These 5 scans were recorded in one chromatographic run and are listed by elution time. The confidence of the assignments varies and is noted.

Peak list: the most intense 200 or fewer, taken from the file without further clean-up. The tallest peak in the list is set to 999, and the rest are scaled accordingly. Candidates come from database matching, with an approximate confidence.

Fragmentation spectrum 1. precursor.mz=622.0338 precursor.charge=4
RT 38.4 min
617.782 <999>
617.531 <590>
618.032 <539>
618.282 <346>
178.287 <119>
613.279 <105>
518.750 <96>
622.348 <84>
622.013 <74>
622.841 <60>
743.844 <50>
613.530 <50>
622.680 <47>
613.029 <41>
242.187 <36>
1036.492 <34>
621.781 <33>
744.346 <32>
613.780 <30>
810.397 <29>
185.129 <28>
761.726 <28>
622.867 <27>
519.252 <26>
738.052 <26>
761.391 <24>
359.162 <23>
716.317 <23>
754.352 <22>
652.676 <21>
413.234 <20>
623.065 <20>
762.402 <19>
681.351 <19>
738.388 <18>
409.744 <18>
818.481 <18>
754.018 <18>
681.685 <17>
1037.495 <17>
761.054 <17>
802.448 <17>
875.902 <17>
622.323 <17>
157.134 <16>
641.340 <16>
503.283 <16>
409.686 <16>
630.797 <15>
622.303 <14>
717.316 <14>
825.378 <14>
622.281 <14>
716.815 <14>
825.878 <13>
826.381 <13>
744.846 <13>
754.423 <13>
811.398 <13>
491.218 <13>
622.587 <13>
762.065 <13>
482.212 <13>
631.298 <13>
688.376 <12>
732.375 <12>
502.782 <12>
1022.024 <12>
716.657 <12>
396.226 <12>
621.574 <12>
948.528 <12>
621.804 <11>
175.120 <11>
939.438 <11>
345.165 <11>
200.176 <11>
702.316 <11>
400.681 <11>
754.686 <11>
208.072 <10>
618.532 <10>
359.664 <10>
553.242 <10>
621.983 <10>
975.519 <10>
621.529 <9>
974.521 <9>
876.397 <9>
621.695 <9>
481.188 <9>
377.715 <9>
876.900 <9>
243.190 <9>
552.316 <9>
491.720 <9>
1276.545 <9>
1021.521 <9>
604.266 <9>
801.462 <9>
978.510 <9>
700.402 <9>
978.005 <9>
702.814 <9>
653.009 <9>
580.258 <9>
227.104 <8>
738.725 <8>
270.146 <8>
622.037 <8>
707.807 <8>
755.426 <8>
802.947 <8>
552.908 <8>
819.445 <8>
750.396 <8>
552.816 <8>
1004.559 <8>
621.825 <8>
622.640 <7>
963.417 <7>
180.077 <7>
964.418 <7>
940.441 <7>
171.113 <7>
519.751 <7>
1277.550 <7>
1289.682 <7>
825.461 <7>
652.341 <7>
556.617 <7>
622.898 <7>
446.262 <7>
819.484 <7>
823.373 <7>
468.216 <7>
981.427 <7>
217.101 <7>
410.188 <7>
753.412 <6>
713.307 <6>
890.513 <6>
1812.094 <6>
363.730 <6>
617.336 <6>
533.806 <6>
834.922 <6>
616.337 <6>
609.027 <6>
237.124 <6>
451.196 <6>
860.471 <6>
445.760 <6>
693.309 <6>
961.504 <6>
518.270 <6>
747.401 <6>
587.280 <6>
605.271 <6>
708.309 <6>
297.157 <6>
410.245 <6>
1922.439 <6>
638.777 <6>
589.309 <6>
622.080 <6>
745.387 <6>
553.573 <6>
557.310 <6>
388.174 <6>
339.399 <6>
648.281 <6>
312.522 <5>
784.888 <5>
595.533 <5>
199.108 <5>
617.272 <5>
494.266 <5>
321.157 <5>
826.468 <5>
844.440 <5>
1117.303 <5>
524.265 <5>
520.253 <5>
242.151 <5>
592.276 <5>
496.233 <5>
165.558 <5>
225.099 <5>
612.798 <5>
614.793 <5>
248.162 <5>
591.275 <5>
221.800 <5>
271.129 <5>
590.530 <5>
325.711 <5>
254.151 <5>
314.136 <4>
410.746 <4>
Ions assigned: 175.120 y1 +R; 810.397 y7; 939.438 y8 +E; 1036.492 y9 +P; 518.750 y9^2; 587.280 y10^2 +H; 630.797 y11^2 +S; 743.844 y13^2 +PE; 496.233 y13^3; 825.378 y14^2 +Y; 875.902 y15^2 +T; 716.317 y18^3 +C[+57.0215]VH; 754.018 y19^3 +I; 225.099 b2 +SH; 617.531 precursor-NH3^4; 314.136 int PES; 451.196 int PESH; 491.218 int TYPE; 519.252 y9^2 isotope; 519.751 y9^2 2nd isotope; 520.253 y9^2 3rd isotope; 617.782 precursor-NH3^4 isotope; 618.032 precursor-NH3^4 2nd isotope; 618.282 precursor-NH3^4 3rd isotope; 631.298 y11^2 isotope; 716.657 y18^3 isotope; 744.346 y13^2 isotope; 744.846 y13^2 2nd isotope; 754.352 y19^3 isotope; 754.686 y19^3 2nd isotope; 811.398 y7 isotope; 825.878 y14^2 isotope; 826.381 y14^2 2nd isotope; 876.397 y15^2 isotope; 876.900 y15^2 2nd isotope; 940.441 y8 isotope; 1037.495 y9 isotope
Leading candidate: SHIC[+57.0215]VHTYPESHPEGGLC[+57.0215]TFR as its M+1 isotope 90%
Protein match: S-adenosylmethionine decarboxylase proenzyme (speD, P0A7F7)
Neutral mass: 2484.106 Da (M+1 peak)

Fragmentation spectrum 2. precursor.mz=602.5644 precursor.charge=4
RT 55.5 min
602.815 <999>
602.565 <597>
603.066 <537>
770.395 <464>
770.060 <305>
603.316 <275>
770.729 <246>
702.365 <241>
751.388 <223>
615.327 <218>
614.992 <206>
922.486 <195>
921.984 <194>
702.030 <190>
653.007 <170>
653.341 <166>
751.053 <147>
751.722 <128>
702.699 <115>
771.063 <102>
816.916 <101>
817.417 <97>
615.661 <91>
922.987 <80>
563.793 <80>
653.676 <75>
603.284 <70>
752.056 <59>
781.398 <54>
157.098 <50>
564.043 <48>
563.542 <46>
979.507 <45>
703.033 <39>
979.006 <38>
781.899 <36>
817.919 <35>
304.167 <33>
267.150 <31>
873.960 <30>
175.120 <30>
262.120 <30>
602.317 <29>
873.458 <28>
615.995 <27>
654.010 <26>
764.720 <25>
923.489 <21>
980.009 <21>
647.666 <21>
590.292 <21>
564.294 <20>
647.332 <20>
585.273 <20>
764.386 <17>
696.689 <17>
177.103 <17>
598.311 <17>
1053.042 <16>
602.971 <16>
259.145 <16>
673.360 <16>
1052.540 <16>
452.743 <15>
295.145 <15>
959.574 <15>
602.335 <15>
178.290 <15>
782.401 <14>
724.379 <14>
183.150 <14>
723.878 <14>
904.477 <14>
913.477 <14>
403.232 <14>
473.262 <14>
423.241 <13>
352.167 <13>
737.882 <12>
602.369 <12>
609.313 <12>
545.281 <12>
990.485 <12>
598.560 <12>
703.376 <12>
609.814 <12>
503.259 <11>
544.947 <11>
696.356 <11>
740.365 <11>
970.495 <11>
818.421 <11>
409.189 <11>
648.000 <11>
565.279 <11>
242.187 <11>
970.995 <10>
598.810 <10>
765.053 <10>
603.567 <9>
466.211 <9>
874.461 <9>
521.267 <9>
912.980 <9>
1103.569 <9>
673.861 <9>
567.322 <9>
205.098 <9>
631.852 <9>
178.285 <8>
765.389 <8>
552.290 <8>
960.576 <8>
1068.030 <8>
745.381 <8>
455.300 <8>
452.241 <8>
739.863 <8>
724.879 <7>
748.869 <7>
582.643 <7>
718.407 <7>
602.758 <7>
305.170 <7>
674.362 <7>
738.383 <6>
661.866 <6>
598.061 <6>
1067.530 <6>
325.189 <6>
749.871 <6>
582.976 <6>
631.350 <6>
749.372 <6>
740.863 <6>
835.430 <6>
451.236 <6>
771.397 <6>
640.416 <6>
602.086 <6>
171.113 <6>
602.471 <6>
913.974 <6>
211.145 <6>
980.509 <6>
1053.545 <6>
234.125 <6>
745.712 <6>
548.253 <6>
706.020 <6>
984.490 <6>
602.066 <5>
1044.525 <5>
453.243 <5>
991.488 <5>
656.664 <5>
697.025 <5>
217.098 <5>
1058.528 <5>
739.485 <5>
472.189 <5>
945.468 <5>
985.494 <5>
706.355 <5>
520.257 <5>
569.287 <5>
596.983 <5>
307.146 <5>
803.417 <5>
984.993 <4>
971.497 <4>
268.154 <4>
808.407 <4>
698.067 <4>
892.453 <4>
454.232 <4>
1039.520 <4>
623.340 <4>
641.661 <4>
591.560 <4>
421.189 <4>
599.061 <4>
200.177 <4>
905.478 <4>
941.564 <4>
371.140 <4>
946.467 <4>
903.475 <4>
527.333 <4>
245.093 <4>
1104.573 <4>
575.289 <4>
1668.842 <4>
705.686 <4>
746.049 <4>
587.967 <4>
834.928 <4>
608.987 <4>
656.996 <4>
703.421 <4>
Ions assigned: 175.120 y1 +R; 403.232 y3 +LD; 631.350 y5 +LD; 473.262 y8^2 +GTR; 609.313 y10^2 +E[+14.0157]E; 673.360 y11^2 +K; 737.882 y12^2 +E; 781.398 y13^2 +S; 521.267 y13^3; 816.916 y14^2 +A; 544.947 y14^3; 873.458 y15^2 +I; 582.643 y15^3; 921.984 y16^2 +P; 614.992 y16^3; 979.006 y17^2 +N; 653.007 y17^3; 1052.540 y18^2 +F; 702.030 y18^3; 751.053 y19^3 +F; 563.542 y19^4; 770.060 y20^3 +G; 157.098 b2 +VG; 304.167 b3 +F; 451.236 b4 +F; 565.279 b5 +N; 808.407 y14-NH3^2; 912.980 y16-H2O^2; 913.477 y16-NH3^2; 970.495 y17-NH3^2; 548.253 b5-NH3; 1044.525 b10-H2O; 423.241 a4; 598.061 precursor-H2O^4; 598.311 precursor-NH3^4; 602.565 precursor^4; 177.103 int GF-CO; 183.150 int PI-CO; 205.098 int GF; 211.145 int PI; 234.125 int FN-CO; 262.120 int FN; 267.150 int FF-CO; 295.145 int FF; 325.189 int NPI; 352.167 int GFF; 409.189 int FFN; 466.211 int GFFN; 268.154 int FF-CO isotope; 305.170 b3 isotope; 545.281 y14^3 isotope; 563.793 y19^4 isotope; 564.043 y19^4 2nd isotope; 564.294 y19^4 3rd isotope; 582.976 y15^3 isotope; 598.560 precursor-NH3^4 isotope; 598.810 precursor-NH3^4 2nd isotope; 599.061 precursor-NH3^4 3rd isotope; 602.815 precursor^4 isotope; 603.066 precursor^4 2nd isotope; 603.316 precursor^4 3rd isotope; 609.814 y10^2 isotope; 615.327 y16^3 isotope; 615.661 y16^3 2nd isotope; 615.995 y16^3 3rd isotope; 653.341 y17^3 isotope; 653.676 y17^3 2nd isotope; 654.010 y17^3 3rd isotope; 673.861 y11^2 isotope; 674.362 y11^2 2nd isotope; 702.365 y18^3 isotope; 702.699 y18^3 2nd isotope; 703.033 y18^3 3rd isotope; 738.383 y12^2 isotope; 751.388 y19^3 isotope; 751.722 y19^3 2nd isotope; 752.056 y19^3 3rd isotope; 770.395 y20^3 isotope; 770.729 y20^3 2nd isotope; 771.063 y20^3 3rd isotope; 781.899 y13^2 isotope; 782.401 y13^2 2nd isotope; 817.417 y14^2 isotope; 817.919 y14^2 2nd isotope; 818.421 y14^2 3rd isotope; 873.960 y15^2 isotope; 874.461 y15^2 2nd isotope; 913.974 y16-NH3^2 isotope; 922.486 y16^2 isotope; 922.987 y16^2 2nd isotope; 923.489 y16^2 3rd isotope; 970.995 y17-NH3^2 isotope; 971.497 y17-NH3^2 2nd isotope; 979.507 y17^2 isotope; 980.009 y17^2 2nd isotope; 980.509 y17^2 3rd isotope; 1053.042 y18^2 isotope; 1053.545 y18^2 2nd isotope
Leading candidate: VGFFNPIASEKE[+14.0157]EGTRLDLDR 45%; else VGFFNPIASEKEE[+14.0157]GTRLDLDR 45%
These differ only in where the modification sits.
Protein match: Small ribosomal subunit protein bS16 (rpsP, P0A7T5)
Neutral mass: 2406.228 Da

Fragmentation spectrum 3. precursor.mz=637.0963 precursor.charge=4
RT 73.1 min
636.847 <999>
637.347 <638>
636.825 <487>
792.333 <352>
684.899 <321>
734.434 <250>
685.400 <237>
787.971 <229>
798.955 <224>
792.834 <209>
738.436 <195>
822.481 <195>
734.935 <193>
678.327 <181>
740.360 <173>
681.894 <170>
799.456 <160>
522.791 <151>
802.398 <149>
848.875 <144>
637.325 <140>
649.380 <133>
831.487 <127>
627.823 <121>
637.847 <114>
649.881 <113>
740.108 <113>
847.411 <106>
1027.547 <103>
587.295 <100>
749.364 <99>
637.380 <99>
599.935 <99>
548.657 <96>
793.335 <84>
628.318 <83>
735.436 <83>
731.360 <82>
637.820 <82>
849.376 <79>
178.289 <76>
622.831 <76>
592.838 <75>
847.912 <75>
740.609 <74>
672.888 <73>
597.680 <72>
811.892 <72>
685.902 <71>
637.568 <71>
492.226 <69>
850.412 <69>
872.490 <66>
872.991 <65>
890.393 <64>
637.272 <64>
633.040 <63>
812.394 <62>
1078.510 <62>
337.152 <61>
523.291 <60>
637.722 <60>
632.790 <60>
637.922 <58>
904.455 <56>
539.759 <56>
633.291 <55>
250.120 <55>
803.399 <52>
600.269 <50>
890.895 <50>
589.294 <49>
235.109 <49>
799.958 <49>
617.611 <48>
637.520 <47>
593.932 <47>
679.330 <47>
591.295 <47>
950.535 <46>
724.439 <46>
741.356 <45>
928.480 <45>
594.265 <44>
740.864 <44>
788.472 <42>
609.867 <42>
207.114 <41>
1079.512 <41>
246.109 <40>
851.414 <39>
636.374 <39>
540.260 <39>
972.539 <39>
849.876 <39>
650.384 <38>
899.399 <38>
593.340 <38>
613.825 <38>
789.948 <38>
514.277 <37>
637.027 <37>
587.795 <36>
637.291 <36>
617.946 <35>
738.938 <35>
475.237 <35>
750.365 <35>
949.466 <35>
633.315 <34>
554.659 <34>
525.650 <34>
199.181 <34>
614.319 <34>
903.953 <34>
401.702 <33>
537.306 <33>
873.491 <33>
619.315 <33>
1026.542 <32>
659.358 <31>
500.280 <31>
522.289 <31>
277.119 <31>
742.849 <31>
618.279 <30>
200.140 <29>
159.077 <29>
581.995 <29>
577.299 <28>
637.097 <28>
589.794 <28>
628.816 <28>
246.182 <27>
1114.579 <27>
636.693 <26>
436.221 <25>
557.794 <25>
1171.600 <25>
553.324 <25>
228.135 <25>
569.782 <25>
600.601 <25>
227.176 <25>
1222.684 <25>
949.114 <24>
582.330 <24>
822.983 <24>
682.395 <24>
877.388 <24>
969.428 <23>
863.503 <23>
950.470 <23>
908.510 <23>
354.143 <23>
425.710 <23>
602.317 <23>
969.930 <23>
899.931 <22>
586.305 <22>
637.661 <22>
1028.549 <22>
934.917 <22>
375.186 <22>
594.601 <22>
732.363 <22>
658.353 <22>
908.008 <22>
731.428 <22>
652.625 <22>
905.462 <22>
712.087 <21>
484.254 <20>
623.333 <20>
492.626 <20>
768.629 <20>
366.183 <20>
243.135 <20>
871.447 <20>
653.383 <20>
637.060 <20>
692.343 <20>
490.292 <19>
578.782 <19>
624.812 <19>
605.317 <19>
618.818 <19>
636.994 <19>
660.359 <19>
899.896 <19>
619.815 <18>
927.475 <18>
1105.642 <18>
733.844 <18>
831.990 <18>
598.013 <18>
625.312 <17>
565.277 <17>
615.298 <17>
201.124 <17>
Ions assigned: 246.182 y2 +VK; 592.838 y10^2; 649.380 y11^2 +L; 684.899 y12^2 +A; 734.434 y13^2 +V; 798.955 y14^2 +E; 872.490 y15^2 +F; 581.995 y15^3; 908.008 y16^2 +A; 602.317 b6; 731.360 b7 +E; 366.183 b7^2; 802.398 b8 +A; 401.702 b8^2; 949.466 b9 +F; 475.237 b9^2; 1078.510 b10 +E; 539.759 b10^2; 589.294 b11^2 +V; 624.812 b12^2 +A; 789.948 y14-H2O^2; 637.097 precursor^4; 540.260 b10^2 isotope; 582.330 y15^3 isotope; 589.794 b11^2 isotope; 593.340 y10^2 isotope; 625.312 b12^2 isotope; 649.881 y11^2 isotope; 650.384 y11^2 2nd isotope; 685.400 y12^2 isotope; 685.902 y12^2 2nd isotope; 732.363 b7 isotope; 734.935 y13^2 isotope; 735.436 y13^2 2nd isotope; 799.456 y14^2 isotope; 799.958 y14^2 2nd isotope; 803.399 b8 isotope; 872.991 y15^2 isotope; 873.491 y15^2 2nd isotope; 908.510 y16^2 isotope; 950.470 b9 isotope; 1079.512 b10 isotope
Leading candidate: SGKSELEAFEVALENVRPTVE[+14.0157]VK 15%; else SGKSELEAFEVALE[+14.0157]NVRPTVEVK 15%; else SGKSELEAFEVALENVR[+14.0157]PTVEVK 5%
These differ only in where the modification sits.
Neutral mass: 2544.356 Da

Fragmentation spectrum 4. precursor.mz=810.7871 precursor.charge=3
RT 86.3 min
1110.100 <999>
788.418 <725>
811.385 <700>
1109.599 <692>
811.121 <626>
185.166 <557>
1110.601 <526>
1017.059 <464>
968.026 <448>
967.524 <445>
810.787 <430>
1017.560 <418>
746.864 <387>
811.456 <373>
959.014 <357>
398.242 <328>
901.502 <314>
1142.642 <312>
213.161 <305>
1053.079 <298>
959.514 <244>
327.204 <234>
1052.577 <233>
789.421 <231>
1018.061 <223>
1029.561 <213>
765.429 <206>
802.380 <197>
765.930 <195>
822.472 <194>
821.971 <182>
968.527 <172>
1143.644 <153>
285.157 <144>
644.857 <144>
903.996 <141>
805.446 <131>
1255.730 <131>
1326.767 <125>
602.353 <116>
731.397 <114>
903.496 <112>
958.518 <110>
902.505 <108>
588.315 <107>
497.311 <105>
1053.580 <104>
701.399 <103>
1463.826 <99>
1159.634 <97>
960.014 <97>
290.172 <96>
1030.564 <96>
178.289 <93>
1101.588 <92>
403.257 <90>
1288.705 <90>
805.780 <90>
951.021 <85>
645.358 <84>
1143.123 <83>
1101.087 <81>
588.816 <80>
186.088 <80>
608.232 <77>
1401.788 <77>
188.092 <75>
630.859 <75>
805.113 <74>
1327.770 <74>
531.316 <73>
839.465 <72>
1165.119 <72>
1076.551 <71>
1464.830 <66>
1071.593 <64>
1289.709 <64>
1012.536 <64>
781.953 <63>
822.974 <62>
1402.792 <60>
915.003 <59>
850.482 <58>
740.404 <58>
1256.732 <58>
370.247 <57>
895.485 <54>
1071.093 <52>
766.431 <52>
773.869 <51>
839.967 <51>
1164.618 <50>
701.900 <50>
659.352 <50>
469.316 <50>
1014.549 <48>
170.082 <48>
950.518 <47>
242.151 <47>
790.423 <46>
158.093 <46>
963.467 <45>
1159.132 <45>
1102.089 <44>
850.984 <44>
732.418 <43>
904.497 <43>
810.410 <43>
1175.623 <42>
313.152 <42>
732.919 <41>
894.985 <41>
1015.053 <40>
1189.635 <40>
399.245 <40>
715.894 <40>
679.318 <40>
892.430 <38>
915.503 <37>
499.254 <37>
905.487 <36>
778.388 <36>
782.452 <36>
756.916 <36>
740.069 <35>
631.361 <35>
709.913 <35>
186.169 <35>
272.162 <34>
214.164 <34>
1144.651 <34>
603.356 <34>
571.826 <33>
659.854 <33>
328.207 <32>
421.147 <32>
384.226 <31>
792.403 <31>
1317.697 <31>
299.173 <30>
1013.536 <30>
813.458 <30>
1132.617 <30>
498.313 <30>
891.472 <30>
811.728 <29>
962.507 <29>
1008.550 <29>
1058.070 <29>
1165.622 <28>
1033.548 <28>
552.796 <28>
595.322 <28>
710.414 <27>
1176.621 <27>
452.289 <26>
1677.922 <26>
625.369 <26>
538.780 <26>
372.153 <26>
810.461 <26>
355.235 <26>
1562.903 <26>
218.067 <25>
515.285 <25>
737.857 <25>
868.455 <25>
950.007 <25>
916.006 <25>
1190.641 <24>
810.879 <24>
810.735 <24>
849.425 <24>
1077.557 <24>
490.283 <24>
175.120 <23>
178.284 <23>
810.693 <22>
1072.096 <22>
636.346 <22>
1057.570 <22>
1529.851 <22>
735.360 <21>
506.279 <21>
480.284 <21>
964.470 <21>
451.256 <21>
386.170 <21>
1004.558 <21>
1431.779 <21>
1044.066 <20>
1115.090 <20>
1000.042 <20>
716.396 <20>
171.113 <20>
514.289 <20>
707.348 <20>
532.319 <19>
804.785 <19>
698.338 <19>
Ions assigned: 290.172 y2 +E[+14.0157]K; 403.257 y3 +I; 531.316 y4 +Q; 602.353 y5 +A; 731.397 y6 +E; 788.418 y7 +G; 901.502 y8 +L; 451.256 y8^2; 1029.561 y9 +Q; 515.285 y9^2; 1142.642 y10 +L; 571.826 y10^2; 1255.730 y11 +I; 1326.767 y12 +A; 1463.826 y13 +H; 732.418 y13^2; 1562.903 y14 +V; 781.953 y14^2; 1677.922 y15 +D; 839.465 y15^2; 903.496 y16^2 +Q; 1017.059 y18^2 +VQ; 1052.577 y19^2 +A; 1109.599 y20^2 +N; 740.069 y20^3; 1159.132 y21^2 +V; 213.161 b2 +LV; 327.204 b3 +N; 398.242 b4 +A; 497.311 b5 +V; 625.369 b6 +Q; 868.455 b8 +QD; 967.524 b9 +V; 552.796 b10^2 +H; 1175.623 b11 +A; 588.315 b11^2; 1288.705 b12 +I; 644.857 b12^2; 1401.788 b13 +L; 701.399 b13^2; 1529.851 b14 +Q; 765.429 b14^2; 821.971 b15^2 +L; 850.482 b16^2 +G; 915.003 b17^2 +E; 950.518 b18^2 +A; 1014.549 b19^2 +Q; 1071.093 b20^2 +I; 272.162 y2-H2O; 514.289 y4-NH3; 1012.536 y9-NH3; 506.279 y9-H2O^2; 894.985 y16-NH3^2; 958.518 y17-H2O^2; 959.014 y17-NH3^2; 1008.550 y18-NH3^2; 1044.066 y19-NH3^2; 1101.087 y20-NH3^2; 480.284 b5-NH3; 636.346 b12-NH3^2; 756.916 b14-NH3^2; 813.458 b15-NH3^2; 185.166 a2; 370.247 a4; 469.316 a5; 804.785 precursor-H2O^3; 805.113 precursor-NH3^3; 810.787 precursor^3; 158.093 int NA-CO; 171.113 int AV; 186.088 int NA; 242.151 int LQ; 285.157 int VNA; 299.173 int AVQ; 355.235 int ILQ; 372.153 int QQD; 384.226 int VNAV; 386.170 int GEAQ; 186.169 a2 isotope; 214.164 b2 isotope; 328.207 b3 isotope; 399.245 b4 isotope; 498.313 b5 isotope; 532.319 y4 isotope; 588.816 b11^2 isotope; 603.356 y5 isotope; 645.358 b12^2 isotope; 701.900 b13^2 isotope; 732.919 y13^2 isotope; 740.404 y20^3 isotope; 765.930 b14^2 isotope; 766.431 b14^2 2nd isotope; 782.452 y14^2 isotope; 789.421 y7 isotope; 790.423 y7 2nd isotope; 805.446 precursor-NH3^3 isotope; 805.780 precursor-NH3^3 2nd isotope; 811.121 precursor^3 isotope; 811.456 precursor^3 2nd isotope; 822.472 b15^2 isotope; 822.974 b15^2 2nd isotope; 839.967 y15^2 isotope; 850.984 b16^2 isotope; 895.485 y16-NH3^2 isotope; 902.505 y8 isotope; 903.996 y16^2 isotope; 904.497 y16^2 2nd isotope; 915.503 b17^2 isotope; 916.006 b17^2 2nd isotope; 951.021 b18^2 isotope; 959.514 y17-NH3^2 isotope; 960.014 y17-NH3^2 2nd isotope; 968.527 b9 isotope; 1013.536 y9-NH3 isotope; 1015.053 b19^2 isotope; 1017.560 y18^2 isotope; 1018.061 y18^2 2nd isotope; 1030.564 y9 isotope; 1053.079 y19^2 isotope; 1053.580 y19^2 2nd isotope; 1071.593 b20^2 isotope; 1072.096 b20^2 2nd isotope; 1101.588 y20-NH3^2 isotope; 1102.089 y20-NH3^2 2nd isotope; 1110.100 y20^2 isotope; 1110.601 y20^2 2nd isotope; 1143.644 y10 isotope; 1144.651 y10 2nd isotope; 1159.634 y21^2 isotope; 1176.621 b11 isotope; 1256.732 y11 isotope; 1289.709 b12 isotope; 1327.770 y12 isotope; 1402.792 b13 isotope; 1464.830 y13 isotope
Leading candidate: LVNAVQQDVHAILQLGEAQIE[+14.0157]K 90%
Precursor error: +4.8 ppm
Protein match: RNA polymerase-associated protein RapA (rapA, P60241)
Neutral mass: 2429.339 Da

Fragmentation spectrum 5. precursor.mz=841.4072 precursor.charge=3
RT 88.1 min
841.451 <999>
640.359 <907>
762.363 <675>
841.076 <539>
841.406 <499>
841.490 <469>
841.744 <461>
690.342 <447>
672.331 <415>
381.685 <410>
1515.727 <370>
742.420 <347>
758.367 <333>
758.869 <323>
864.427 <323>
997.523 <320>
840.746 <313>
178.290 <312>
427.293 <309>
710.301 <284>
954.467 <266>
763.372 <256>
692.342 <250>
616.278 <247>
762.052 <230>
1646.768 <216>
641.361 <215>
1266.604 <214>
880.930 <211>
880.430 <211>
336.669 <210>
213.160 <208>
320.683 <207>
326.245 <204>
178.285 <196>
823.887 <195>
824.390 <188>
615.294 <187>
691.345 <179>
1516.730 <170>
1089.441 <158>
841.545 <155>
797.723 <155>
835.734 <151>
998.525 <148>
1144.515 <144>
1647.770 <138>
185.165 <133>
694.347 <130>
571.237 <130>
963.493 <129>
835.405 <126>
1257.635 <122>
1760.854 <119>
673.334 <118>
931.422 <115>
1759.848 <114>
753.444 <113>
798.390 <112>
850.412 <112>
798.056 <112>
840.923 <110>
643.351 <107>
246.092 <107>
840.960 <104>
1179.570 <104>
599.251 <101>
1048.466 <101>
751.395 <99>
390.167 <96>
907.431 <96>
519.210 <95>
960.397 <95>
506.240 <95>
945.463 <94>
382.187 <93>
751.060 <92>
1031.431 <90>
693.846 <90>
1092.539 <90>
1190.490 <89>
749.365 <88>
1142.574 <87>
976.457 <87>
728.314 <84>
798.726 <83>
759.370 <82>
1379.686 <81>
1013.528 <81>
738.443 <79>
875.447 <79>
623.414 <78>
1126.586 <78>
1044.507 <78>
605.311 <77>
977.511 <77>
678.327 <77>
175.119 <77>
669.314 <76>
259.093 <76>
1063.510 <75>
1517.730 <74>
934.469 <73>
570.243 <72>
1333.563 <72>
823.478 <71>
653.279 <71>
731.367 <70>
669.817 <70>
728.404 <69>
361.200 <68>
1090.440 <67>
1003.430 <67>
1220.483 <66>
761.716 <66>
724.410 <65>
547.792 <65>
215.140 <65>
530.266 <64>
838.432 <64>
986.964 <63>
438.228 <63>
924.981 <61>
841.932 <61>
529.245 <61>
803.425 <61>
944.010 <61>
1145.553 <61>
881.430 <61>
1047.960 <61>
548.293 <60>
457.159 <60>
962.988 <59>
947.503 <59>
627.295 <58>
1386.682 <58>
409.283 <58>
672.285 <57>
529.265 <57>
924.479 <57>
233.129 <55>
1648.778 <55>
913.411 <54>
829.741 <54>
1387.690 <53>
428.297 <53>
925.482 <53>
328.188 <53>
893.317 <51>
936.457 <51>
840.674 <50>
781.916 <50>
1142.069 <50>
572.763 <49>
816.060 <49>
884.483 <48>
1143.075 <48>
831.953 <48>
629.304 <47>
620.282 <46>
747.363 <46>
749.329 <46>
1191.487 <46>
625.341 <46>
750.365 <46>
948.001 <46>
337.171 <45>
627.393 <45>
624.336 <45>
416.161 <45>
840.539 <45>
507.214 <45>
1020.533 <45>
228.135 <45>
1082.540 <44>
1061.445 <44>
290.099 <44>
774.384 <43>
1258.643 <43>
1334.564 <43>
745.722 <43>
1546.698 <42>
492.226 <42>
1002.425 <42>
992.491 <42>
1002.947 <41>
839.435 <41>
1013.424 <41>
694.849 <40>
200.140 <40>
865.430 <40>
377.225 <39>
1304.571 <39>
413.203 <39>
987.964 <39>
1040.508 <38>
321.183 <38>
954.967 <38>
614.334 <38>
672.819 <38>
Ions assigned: 506.240 y4; 605.311 y5 +V; 692.342 y6 +S; 864.427 y8 +TA; 977.511 y9 +I; 1092.539 y10 +D; 1179.570 y11 +S; 1266.604 y12 +S; 1379.686 y13 +L; 690.342 y13^2; 954.467 y18^2; 228.135 b2 +NL; 615.294 b5 +C[+57.0215]NI; 1759.848 b16; 945.463 y18-H2O^2; 1013.424 b9-NH3; 200.140 a2; 835.405 precursor-H2O^3; 841.406 precursor^3; 835.734 precursor-H2O^3 isotope; 865.430 y8 isotope; 954.967 y18^2 isotope; 1760.854 b16 isotope
Leading candidate: NLC[+57.0215]NIPC[+57.0215]SALLSSDITASVNC[+71.0371]AK 60%
Neutral mass: 2521.200 Da

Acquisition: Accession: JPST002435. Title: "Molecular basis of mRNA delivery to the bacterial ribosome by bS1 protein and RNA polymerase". The origin of the sample is Escherichia coli. Sample details: fraction: peptide SEC fraction 8. Proteolysis: trypsin. Precursors were fragmented using HCD; instrument: Orbitrap Fusion Lumos.